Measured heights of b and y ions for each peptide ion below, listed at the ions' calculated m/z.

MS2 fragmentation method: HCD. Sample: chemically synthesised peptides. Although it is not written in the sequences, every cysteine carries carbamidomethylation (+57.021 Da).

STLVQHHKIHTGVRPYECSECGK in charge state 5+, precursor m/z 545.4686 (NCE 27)
BEGIN PEAKS
147.113  11 = y1
189.087  100 = b2
364.165  20 = y3
493.208  10 = y4
560.580  23 = y14+++
580.240  13 = y5
640.973  15 = y16+++
662.022  11 = b17+++
686.660  37 = y17+++
721.314  37 = y12++
732.346  42 = y18+++
771.837  36 = y13++
775.032  26 = y19+++
808.055  10 = y20+++
840.367  13 = y14++
END PEAKS

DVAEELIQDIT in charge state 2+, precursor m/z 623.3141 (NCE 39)
BEGIN PEAKS
120.066  78 = y1
215.103  100 = b2
233.150  15 = y2
286.140  52 = b3
415.182  38 = b4
476.235  3 = y4
544.225  85 = b5
657.309  63 = b6
770.393  7 = b7
END PEAKS

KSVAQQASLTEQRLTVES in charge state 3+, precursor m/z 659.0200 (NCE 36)
BEGIN PEAKS
106.050  100 = y1
216.134  9 = b2
235.092  20 = y2
257.653  10 = b5++
315.203  15 = b3
321.682  11 = b6++
334.161  5 = y3
386.240  22 = b4
400.717  13 = b8++
507.783  10 = b10++
514.298  31 = b5
631.833  10 = y11++
642.357  32 = b6
704.394  15 = y6
713.394  26 = b7
714.384  48 = b13++
770.926  18 = b14++
800.426  40 = b8
821.450  66 = b15++
832.452  20 = y7
870.984  25 = b16++
913.510  24 = b9
935.505  16 = b17++
961.495  28 = y8
1062.543  30 = y9
1143.600  7 = b11
END PEAKS

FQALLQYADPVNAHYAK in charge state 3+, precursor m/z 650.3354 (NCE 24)
BEGIN PEAKS
147.113  23 = y1
276.134  68 = b2
347.171  36 = b3
450.240  62 = y8++
460.255  15 = b4
507.754  11 = y9++
518.272  14 = y4
624.804  21 = y11++
688.833  20 = y12++
701.398  17 = b6
703.352  23 = y6
745.375  35 = y13++
801.917  26 = y14++
802.421  26 = y7
837.436  100 = y15++
899.473  62 = y8
901.465  30 = y16++
1014.500  32 = y9
1085.537  24 = y10
1248.601  13 = y11
END PEAKS